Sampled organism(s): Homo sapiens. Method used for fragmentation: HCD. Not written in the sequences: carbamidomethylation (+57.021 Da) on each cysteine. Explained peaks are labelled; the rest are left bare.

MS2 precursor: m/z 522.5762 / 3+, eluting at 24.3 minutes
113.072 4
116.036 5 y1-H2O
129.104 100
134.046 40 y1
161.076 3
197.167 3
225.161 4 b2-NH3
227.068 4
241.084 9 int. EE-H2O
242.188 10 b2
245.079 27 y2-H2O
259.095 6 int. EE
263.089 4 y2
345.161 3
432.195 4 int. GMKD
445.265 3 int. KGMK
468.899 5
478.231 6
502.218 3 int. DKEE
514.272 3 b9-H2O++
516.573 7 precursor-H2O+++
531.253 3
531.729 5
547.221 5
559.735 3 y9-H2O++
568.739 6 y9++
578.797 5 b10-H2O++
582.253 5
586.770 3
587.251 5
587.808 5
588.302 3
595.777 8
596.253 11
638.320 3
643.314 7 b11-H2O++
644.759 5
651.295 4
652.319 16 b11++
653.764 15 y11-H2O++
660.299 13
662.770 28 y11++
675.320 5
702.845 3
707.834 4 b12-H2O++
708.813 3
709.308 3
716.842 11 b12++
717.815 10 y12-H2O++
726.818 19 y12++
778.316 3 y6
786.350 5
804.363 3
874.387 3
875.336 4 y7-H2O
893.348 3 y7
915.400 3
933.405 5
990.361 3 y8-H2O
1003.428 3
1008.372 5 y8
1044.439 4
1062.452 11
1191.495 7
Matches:
1) LKGMKDDKEEEED	0.99
Modified residues: none | Molecular formula: C63H104N16O28S | Error: +9.0 ppm | Bonds covered: 8 of 12 | Species: Homo sapiens | Residues the ladder does not order: G3-M4, K8-E11